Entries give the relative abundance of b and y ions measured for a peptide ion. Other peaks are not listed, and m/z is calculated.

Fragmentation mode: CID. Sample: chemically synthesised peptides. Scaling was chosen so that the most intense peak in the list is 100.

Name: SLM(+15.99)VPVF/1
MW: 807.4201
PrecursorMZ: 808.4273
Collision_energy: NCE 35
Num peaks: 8
265.155 2 y2
348.159 48 b3
362.207 100 y3
447.227 99 b4
461.276 22 y4
544.280 12 b5
608.311 16 y5
643.348 79 b6

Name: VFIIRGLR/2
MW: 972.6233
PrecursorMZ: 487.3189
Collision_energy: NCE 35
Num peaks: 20
175.119 74 y1
247.144 100 b2
251.166 7 y4 2+
288.203 13 y2
307.708 11 y5 2+
315.210 9 b5 2+
343.721 4 b6 2+
345.224 80 y3
360.228 31 b3
364.250 44 y6 2+
400.263 6 b7 2+
437.785 65 y7 2+
473.312 19 b4
501.326 13 y4
614.410 24 y5
629.413 37 b5
686.435 17 b6
727.494 30 y6
799.519 91 b7
874.562 4 y7

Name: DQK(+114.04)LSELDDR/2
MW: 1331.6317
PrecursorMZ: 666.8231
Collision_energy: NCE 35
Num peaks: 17
244.093 5 b2
290.146 29 y2
405.173 16 y3
486.231 39 b3
518.257 24 y4
545.280 53 y8 2+
599.315 36 b4
609.310 18 y9 2+
647.299 18 y5
686.347 5 b5
734.332 100 y6
815.389 8 b6
847.416 78 y7
928.473 10 b7
1043.500 17 b8
1089.553 21 y8
1158.527 4 b9

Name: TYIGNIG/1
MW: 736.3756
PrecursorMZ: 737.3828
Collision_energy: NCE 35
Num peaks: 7
265.118 2 b2
360.188 4 y4
378.202 3 b3
435.224 1 b4
473.272 30 y5
549.267 16 b5
662.351 100 b6

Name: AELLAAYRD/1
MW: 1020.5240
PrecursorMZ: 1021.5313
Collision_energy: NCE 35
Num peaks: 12
314.171 2 b3
427.255 2 b4
453.209 7 y3
498.292 5 b5
524.246 11 y4
569.329 6 b6
595.283 4 y5
708.367 4 y6
732.393 5 b7
821.452 100 y7
888.494 58 b8
950.494 3 y8

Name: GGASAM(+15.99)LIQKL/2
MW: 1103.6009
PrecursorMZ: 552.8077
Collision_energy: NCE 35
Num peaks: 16
260.197 16 y2
344.156 2 b5
388.255 12 y3
487.260 100 b10 2+
491.192 6 b6
495.786 6 y9 2+
501.340 8 y4
524.297 7 y10 2+
604.276 7 b7
614.424 3 y5
717.360 23 b8
761.459 3 y6
832.496 3 y7
845.419 41 b9
919.528 3 y8
973.514 8 b10

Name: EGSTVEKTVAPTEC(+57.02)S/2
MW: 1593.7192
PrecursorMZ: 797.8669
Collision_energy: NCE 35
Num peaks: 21
266.081 4 y2
395.123 2 y3
474.219 2 b5
496.171 1 y4
593.224 100 y5
603.262 2 b6
664.261 44 y6
665.330 11 b13 2+
731.357 4 b7
745.346 9 b14 2+
763.329 3 y7
832.405 3 b8
864.377 3 y8
931.473 33 b9
992.472 6 y9
1002.510 92 b10
1099.563 1 b11
1121.514 12 y10
1200.611 3 b12
1220.583 2 y11
1329.653 10 b13

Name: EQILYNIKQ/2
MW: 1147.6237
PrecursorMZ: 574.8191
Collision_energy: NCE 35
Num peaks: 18
258.108 11 b2
275.171 26 y2
333.184 2 y5 2+
371.193 10 b3
388.255 16 y3
389.727 2 y6 2+
446.269 9 y7 2+
484.277 8 b4
502.298 100 y4
510.298 8 y8 2+
647.340 6 b5
665.362 80 y5
761.383 9 b6
778.446 43 y6
874.467 15 b7
891.530 26 y7
1002.562 32 b8
1019.588 1 y8

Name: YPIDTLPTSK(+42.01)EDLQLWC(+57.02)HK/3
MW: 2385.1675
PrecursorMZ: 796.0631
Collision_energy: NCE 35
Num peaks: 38
261.123 6 b2
284.172 2 y2
372.187 2 y5 2+
374.207 5 b3
444.202 10 y3
489.234 9 b4
492.758 5 y7 2+
550.271 4 y8 2+
579.806 2 b10 2+
590.282 6 b5
614.793 5 y9 2+
630.282 18 y4
644.327 2 b11 2+
699.845 18 y10 2+
701.840 6 b12 2+
703.366 27 b6
743.366 25 y5
758.383 12 b13 2+
842.412 100 y13 2+
871.424 12 y6
878.954 12 b15 2+
898.954 27 y14 2+
901.467 5 b8
949.477 34 y15 2+
971.993 6 b16 2+
984.508 7 y7
988.499 6 b9
1006.991 86 y16 2+
1052.009 2 b17 2+
1063.533 62 y17 2+
1099.535 7 y8
1112.059 10 y18 2+
1120.538 13 b18 2+
1158.604 3 b10
1228.578 5 y9
1287.647 3 b11
1398.683 1 y10
1402.674 7 b12

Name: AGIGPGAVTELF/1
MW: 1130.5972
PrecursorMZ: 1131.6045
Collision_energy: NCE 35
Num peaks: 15
408.213 2 y3
453.246 1 b6
509.261 1 y4
524.283 5 b7
608.329 3 y5
623.351 22 b8
679.366 1 y6
724.399 10 b9
736.388 5 y7
833.440 31 y8
853.441 46 b10
890.462 72 y9
966.525 100 b11
1003.546 16 y10
1060.567 2 y11

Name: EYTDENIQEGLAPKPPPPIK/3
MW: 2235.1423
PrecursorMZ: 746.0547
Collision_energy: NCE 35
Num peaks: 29
276.181 2 y5 2+
293.113 3 b2
324.708 4 y6 2+
357.250 2 y3
388.755 3 y7 2+
437.281 10 y8 2+
454.302 2 y4
472.800 46 y9 2+
509.188 2 b4
529.342 2 y10 2+
551.355 2 y5
557.853 24 y11 2+
622.374 26 y12 2+
638.230 3 b5
648.408 40 y6
686.403 89 y13 2+
776.503 2 y7
799.967 100 y15 2+
864.488 40 y16 2+
865.357 14 b7
873.556 11 y8
922.002 43 y17 2+
940.457 2 b17 2+
944.593 5 y9
972.525 58 y18 2+
988.984 4 b18 2+
993.416 1 b8
1045.526 2 b19 2+
1114.698 2 y11

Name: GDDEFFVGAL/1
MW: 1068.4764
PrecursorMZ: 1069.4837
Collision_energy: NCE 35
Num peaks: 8
506.297 5 y5
564.194 3 b5
653.366 2 y6
711.262 16 b6
782.408 7 y7
810.330 62 b7
867.352 17 b8
938.389 100 b9

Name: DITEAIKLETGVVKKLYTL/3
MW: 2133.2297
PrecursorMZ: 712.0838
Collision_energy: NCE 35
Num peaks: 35
229.118 3 b2
233.150 2 y2
330.166 3 b3
383.247 1 y6 2+
396.213 1 y3
432.781 4 y7 2+
442.758 1 b8 2+
459.209 2 b4
482.315 2 y8 2+
510.826 2 y9 2+
530.246 7 b5
586.314 2 b11 2+
625.871 6 y11 2+
643.330 4 b6
682.413 13 y12 2+
685.382 2 b13 2+
746.461 24 y13 2+
765.487 12 y6
803.003 24 y14 2+
813.477 4 b15 2+
838.521 41 y15 2+
864.555 12 y7
870.019 9 b16 2+
884.509 3 b8
903.043 32 y16 2+
951.551 20 b17 2+
953.567 100 y17 2+
963.624 2 y8
1002.075 3 b18 2+
1013.551 6 b9
1020.645 3 y9
1121.693 3 y10
1171.620 3 b11
1250.735 1 y11
1270.689 2 b12

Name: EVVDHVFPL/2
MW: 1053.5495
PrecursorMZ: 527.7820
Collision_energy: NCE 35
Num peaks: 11
229.155 100 y2
328.187 4 b3
376.223 7 y3
413.708 1 b7 2+
413.727 4 y7 2+
462.235 15 b8 2+
463.261 8 y8 2+
679.341 4 b6
727.377 2 y6
826.446 93 y7
923.462 2 b8